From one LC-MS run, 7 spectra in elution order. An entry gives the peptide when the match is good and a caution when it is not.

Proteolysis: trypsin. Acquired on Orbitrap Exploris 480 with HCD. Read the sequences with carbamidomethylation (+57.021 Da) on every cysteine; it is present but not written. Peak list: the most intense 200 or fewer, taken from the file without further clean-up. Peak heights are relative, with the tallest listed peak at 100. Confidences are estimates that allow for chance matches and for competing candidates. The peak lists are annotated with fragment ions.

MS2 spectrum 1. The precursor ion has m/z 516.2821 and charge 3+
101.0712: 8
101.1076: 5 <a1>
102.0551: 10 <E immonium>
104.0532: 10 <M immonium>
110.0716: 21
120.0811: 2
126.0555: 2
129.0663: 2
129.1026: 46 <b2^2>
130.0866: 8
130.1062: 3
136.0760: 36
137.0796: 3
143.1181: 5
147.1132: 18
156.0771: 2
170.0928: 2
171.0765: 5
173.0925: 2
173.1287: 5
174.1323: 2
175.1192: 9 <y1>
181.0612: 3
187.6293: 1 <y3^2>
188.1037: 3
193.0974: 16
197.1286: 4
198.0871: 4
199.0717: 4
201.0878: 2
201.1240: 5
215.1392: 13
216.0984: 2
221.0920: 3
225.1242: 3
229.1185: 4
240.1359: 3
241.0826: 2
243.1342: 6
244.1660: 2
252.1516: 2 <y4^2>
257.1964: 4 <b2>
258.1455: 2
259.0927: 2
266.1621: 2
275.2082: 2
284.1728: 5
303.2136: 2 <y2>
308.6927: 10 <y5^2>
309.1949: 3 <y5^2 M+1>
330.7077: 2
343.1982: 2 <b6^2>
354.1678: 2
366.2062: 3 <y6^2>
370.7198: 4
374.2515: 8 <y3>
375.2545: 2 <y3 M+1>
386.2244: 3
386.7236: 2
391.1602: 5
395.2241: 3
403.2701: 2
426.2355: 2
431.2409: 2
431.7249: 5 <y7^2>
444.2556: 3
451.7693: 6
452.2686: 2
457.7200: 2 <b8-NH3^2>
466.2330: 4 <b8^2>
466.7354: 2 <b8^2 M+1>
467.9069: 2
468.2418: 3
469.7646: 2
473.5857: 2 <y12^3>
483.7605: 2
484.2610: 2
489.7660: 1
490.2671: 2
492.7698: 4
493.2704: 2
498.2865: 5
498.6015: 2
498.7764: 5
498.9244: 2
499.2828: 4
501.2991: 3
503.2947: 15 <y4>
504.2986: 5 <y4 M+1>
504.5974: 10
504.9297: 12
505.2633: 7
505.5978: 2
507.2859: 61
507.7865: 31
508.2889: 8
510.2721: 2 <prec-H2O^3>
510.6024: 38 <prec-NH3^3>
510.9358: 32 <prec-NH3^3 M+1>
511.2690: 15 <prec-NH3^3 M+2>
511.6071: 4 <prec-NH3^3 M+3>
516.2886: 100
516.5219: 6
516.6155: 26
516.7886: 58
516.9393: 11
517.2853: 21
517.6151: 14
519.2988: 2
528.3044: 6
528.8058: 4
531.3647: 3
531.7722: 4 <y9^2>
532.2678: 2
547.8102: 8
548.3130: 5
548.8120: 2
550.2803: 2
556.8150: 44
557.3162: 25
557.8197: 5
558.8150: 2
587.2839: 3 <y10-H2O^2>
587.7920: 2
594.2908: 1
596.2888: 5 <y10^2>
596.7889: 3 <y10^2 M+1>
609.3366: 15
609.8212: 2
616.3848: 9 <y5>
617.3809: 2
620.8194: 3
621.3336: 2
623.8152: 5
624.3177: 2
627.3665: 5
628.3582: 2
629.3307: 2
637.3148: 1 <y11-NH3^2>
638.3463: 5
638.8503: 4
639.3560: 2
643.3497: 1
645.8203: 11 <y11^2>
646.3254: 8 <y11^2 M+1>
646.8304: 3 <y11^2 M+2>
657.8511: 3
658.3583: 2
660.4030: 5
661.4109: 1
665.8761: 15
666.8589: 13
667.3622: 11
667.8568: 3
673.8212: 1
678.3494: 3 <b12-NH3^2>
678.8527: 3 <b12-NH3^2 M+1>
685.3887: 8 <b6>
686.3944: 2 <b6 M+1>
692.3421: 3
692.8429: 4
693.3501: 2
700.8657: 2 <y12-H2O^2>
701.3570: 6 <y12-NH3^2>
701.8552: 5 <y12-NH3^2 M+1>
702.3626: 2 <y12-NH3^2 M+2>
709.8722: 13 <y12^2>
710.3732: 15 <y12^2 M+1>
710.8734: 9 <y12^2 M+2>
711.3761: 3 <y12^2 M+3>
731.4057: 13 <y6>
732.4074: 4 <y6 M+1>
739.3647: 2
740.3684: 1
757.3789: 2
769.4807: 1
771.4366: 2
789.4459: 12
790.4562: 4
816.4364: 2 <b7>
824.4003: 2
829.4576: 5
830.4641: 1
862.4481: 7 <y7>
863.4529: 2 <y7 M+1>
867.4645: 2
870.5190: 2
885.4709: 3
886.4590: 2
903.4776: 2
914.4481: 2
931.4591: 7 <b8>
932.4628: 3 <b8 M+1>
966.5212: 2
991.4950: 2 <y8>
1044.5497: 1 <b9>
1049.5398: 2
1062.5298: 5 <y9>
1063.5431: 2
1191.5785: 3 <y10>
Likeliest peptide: KKVEAEMDLEAKR
P(correct): 99%
Calculated monoisotopic mass: 1545.8185 Da | Mass error: +3.9 ppm

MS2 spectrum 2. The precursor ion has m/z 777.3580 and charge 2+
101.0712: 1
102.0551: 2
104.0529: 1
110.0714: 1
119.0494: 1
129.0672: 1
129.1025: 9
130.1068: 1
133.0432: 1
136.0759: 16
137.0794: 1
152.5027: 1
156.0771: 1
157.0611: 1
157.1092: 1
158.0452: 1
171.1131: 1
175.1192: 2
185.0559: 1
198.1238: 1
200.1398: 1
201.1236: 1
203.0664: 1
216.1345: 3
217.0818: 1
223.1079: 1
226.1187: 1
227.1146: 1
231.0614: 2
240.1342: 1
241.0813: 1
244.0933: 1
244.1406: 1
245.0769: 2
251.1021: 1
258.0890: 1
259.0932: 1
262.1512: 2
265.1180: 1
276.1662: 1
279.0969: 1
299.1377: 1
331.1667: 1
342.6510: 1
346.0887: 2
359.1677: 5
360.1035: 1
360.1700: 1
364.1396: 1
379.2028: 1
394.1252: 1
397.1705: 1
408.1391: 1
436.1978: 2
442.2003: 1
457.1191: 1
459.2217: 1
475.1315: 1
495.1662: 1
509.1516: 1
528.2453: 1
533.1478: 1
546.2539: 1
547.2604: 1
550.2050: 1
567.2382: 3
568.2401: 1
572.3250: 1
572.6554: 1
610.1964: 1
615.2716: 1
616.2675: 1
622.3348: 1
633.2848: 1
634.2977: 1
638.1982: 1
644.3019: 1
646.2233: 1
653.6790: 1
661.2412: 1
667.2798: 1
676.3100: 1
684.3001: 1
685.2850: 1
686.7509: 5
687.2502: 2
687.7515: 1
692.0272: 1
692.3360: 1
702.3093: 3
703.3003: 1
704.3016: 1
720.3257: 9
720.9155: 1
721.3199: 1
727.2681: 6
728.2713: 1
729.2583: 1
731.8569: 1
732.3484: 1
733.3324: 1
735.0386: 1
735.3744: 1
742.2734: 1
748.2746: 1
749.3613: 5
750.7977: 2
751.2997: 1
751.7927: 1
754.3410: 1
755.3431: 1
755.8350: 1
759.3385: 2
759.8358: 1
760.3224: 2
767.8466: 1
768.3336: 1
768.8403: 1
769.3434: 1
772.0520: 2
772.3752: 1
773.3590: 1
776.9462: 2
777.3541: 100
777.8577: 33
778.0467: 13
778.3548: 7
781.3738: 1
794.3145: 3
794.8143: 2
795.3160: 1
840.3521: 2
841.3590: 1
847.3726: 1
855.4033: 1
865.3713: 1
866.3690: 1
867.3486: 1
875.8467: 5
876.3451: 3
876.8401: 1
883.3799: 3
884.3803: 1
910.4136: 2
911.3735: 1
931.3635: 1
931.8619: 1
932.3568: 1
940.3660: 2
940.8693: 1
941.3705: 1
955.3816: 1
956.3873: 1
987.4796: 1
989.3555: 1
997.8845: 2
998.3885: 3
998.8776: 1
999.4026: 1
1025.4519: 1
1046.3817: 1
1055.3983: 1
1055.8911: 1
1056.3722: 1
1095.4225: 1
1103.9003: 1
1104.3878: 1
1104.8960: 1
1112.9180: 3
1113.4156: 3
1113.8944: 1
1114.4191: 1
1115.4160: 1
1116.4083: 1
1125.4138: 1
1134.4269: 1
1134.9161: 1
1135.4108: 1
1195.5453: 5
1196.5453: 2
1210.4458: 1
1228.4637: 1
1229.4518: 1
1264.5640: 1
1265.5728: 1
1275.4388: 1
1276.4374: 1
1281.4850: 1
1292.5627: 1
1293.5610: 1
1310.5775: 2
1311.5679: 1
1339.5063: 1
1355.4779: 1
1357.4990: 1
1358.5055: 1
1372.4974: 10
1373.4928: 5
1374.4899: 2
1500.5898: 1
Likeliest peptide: no reliable match

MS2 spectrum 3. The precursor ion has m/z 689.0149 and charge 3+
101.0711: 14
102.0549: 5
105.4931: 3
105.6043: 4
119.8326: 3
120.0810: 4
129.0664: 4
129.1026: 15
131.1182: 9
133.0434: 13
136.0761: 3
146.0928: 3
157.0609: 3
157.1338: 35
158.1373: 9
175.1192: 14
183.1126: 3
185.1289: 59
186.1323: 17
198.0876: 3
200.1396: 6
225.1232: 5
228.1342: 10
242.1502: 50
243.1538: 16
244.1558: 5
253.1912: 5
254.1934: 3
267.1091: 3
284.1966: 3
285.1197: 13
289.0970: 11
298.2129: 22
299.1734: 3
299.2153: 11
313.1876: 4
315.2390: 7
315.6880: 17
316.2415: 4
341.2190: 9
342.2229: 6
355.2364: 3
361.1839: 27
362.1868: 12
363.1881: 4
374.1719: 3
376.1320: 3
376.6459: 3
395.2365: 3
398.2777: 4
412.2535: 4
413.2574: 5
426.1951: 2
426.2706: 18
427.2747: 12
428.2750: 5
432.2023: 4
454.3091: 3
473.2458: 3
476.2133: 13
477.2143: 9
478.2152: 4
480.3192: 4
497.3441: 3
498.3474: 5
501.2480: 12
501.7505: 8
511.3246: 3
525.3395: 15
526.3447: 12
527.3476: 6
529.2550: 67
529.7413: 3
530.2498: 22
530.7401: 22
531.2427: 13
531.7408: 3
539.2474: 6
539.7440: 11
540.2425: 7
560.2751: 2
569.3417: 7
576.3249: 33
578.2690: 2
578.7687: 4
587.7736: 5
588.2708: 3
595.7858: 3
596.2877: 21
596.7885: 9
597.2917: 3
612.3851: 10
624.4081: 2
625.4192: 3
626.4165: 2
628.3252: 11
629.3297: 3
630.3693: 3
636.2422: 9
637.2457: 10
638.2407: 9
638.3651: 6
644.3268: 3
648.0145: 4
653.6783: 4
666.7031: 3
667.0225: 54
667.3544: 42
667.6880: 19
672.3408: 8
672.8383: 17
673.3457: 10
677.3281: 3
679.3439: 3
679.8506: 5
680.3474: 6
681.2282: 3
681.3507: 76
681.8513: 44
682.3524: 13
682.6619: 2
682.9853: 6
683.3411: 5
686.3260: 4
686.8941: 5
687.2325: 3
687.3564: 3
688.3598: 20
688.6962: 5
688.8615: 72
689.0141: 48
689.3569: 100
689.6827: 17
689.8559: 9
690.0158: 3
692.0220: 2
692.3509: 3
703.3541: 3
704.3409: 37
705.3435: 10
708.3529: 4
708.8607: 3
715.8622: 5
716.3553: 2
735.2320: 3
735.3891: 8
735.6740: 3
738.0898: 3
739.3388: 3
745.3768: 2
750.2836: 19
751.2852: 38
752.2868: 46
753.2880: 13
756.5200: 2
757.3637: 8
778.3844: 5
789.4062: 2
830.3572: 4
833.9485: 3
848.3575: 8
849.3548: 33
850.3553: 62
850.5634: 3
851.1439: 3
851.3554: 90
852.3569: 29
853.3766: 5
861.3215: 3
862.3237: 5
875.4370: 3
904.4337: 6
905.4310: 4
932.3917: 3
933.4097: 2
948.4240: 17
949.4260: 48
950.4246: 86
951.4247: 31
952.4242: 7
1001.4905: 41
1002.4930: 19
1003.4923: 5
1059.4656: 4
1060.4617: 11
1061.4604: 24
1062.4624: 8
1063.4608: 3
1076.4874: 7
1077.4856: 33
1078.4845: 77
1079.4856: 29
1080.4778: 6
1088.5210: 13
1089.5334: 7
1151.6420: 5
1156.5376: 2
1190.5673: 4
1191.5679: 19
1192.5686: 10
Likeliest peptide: no reliable match

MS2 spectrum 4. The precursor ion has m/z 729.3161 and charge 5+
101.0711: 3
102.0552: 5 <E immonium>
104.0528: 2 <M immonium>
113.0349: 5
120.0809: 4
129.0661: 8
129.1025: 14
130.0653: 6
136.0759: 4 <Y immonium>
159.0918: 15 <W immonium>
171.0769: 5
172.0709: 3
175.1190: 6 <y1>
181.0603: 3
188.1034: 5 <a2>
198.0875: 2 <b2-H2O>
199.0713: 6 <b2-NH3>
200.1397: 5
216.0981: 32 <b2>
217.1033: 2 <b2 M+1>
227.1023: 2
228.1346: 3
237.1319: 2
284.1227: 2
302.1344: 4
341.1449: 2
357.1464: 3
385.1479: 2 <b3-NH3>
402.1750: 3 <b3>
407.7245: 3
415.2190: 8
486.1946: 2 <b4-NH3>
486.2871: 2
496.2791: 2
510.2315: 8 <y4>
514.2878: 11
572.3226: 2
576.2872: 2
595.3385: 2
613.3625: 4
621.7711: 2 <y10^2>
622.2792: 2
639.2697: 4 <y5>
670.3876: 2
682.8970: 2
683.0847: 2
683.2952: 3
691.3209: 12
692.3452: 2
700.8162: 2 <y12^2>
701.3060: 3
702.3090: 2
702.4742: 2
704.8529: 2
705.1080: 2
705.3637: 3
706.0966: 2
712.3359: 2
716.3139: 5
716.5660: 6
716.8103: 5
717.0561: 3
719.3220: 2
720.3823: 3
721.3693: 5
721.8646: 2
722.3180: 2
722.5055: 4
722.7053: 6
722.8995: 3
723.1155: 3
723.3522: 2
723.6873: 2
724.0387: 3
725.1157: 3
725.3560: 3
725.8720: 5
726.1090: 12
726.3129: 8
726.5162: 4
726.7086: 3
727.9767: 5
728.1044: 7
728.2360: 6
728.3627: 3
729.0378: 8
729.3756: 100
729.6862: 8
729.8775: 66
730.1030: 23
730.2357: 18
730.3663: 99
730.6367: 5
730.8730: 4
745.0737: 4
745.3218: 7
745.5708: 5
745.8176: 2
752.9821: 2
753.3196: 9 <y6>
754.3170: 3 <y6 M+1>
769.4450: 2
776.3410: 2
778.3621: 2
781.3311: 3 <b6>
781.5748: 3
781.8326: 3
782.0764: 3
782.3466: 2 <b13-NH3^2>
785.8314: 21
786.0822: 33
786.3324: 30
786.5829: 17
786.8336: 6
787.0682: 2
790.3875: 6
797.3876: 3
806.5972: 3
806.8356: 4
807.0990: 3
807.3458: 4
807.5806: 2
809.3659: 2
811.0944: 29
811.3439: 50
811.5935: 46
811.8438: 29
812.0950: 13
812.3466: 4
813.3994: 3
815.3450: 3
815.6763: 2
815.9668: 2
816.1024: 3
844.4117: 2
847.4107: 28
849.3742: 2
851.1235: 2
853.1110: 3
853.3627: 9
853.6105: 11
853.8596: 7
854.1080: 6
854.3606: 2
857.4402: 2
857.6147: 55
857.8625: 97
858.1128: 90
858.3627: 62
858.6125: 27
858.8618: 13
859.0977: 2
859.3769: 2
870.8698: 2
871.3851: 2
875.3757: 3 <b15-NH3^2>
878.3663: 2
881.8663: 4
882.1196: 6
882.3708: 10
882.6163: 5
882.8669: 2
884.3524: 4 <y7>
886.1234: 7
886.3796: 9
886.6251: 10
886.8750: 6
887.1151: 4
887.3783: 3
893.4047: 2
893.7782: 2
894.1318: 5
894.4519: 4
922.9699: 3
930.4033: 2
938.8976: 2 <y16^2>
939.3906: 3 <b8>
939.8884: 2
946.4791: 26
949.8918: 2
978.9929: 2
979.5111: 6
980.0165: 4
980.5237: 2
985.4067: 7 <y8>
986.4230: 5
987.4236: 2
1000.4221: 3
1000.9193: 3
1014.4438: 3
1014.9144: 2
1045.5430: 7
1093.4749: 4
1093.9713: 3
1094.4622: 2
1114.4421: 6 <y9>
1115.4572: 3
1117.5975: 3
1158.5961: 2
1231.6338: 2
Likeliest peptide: TNWTYDSAEARREADEMSESAKETMNEGYDR
P(correct): 90%
Calculated monoisotopic mass: 3641.5271 Da | Mass error: +4.7 ppm

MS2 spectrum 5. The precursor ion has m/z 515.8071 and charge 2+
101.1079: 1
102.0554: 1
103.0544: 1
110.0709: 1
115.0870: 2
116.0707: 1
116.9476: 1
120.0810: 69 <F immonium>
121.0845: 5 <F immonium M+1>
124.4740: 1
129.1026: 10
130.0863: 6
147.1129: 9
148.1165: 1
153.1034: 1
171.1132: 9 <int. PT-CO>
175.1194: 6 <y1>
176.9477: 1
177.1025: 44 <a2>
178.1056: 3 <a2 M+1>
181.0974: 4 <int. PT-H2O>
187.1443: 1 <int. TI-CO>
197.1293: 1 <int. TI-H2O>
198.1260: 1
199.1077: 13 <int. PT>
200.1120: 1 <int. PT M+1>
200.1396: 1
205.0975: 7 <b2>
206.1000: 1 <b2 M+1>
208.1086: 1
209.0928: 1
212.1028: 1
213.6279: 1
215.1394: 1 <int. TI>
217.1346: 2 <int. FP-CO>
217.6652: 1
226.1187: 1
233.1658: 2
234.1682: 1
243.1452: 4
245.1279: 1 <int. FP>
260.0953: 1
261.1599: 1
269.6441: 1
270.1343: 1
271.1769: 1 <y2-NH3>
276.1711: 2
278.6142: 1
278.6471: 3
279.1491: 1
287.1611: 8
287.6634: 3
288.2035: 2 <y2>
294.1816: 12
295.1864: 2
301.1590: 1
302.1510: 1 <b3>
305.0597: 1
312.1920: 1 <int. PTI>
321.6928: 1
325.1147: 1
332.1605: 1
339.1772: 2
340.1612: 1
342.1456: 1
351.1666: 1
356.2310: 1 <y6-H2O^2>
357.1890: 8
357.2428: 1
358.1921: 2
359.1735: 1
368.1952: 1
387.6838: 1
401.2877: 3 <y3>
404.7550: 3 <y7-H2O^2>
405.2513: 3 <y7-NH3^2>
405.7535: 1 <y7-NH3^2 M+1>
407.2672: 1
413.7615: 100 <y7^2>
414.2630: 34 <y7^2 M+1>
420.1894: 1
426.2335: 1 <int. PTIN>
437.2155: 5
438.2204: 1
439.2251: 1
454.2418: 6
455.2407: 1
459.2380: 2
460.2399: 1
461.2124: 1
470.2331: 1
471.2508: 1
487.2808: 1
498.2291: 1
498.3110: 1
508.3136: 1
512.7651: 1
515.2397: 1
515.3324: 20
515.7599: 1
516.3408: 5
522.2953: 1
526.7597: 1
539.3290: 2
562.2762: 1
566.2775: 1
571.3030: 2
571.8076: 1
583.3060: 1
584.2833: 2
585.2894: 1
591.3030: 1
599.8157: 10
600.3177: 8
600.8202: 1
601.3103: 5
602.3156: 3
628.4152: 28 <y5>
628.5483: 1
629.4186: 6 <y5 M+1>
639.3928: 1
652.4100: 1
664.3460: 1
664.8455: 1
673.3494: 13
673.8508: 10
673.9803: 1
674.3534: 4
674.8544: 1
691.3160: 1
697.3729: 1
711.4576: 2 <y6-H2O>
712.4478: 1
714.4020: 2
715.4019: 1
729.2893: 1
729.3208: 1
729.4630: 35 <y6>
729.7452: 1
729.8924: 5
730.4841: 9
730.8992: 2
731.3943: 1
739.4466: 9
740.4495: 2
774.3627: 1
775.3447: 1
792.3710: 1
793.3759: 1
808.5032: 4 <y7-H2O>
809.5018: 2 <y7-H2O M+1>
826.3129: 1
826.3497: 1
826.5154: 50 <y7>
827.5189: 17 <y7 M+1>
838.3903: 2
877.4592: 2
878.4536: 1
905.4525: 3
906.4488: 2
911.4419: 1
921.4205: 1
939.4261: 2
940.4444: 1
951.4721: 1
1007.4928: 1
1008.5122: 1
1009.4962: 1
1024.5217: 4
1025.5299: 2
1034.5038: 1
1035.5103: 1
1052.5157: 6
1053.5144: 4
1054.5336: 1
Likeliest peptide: GFPTINILR
P(correct): 90%
Calculated monoisotopic mass: 1029.5971 Da | Mass error: +2.5 ppm
Probable second peptide in the scan: NKNPFLFGSNRFETLFK (4+), giving y1 147.1129, b2 243.1452, y2 294.1816, b3 357.1890, y3 407.2672, b4 454.2418, y4 508.3136, b5 601.3103

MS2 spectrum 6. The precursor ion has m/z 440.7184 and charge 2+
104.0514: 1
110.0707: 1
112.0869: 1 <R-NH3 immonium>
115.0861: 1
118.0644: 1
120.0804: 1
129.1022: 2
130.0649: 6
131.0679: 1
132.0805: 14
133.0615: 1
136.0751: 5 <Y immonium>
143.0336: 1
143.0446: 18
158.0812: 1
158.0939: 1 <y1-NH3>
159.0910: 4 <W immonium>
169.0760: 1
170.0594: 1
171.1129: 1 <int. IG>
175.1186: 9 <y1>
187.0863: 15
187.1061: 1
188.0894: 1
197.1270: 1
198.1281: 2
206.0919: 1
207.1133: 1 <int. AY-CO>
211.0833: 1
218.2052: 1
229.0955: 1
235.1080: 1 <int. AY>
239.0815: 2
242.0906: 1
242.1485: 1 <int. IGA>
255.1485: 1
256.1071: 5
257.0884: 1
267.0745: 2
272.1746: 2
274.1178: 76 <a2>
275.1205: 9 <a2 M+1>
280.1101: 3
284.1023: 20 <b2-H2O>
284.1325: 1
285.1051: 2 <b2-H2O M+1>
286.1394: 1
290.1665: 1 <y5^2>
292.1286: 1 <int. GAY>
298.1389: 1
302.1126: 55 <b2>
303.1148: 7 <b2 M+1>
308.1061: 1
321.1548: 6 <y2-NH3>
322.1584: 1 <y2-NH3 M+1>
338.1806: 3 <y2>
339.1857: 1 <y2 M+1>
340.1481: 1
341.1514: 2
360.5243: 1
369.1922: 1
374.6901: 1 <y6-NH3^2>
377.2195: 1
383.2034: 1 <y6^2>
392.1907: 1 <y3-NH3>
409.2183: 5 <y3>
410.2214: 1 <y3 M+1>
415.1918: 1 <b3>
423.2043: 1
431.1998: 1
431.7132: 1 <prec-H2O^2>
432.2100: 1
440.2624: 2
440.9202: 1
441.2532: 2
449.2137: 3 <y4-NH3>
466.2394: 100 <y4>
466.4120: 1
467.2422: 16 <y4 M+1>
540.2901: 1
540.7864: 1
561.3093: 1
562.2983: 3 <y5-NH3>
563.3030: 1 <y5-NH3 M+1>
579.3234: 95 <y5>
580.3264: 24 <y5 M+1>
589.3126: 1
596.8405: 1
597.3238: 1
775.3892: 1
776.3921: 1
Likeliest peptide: DWIGAYR
P(correct): 90%
Calculated monoisotopic mass: 879.4239 Da | Mass error: -1.9 ppm

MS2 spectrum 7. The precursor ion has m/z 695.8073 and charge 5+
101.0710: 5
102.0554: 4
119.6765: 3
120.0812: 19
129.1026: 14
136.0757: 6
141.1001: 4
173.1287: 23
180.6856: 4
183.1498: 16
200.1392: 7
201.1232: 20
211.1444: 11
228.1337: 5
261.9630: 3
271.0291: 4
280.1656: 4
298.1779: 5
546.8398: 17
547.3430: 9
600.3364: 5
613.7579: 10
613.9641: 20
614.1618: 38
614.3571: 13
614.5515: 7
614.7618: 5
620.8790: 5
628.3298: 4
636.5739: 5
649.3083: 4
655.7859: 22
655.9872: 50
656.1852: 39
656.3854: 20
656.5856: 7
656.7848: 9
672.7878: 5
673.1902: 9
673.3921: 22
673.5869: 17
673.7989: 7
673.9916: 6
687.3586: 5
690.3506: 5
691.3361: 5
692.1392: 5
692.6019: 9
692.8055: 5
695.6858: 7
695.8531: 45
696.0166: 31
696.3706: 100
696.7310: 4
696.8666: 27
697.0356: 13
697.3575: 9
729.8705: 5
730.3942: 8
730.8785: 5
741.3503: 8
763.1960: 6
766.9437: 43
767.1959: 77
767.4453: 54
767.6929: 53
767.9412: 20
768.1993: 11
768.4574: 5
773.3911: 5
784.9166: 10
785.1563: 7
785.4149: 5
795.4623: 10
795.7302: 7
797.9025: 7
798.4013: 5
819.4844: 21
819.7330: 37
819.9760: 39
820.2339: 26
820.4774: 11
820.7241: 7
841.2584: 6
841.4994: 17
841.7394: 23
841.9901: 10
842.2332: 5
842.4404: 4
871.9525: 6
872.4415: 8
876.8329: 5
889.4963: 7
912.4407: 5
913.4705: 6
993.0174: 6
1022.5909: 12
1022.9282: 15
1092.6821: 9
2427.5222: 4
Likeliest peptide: unassigned